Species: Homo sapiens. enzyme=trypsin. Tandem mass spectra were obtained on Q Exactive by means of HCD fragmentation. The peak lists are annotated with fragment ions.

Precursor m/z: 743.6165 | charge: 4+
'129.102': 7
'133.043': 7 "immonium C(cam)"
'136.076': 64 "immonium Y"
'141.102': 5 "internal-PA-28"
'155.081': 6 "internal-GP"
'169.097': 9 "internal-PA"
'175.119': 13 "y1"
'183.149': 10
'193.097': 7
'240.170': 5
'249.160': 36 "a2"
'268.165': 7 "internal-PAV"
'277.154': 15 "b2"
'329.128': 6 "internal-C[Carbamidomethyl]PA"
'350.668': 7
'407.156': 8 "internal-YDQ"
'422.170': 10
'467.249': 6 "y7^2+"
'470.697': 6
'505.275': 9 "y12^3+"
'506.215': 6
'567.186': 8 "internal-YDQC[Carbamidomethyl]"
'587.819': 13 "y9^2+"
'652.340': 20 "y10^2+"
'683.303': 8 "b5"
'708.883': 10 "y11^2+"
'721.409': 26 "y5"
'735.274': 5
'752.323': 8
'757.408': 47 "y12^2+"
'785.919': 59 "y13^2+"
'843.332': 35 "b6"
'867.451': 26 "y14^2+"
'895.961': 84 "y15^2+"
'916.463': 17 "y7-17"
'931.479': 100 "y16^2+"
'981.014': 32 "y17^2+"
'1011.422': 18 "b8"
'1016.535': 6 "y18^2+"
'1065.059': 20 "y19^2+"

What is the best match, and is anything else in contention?
YIYDQC[Carbamidomethyl]PAVAGYGPIEQLPDYNRIR
Reliability: 99%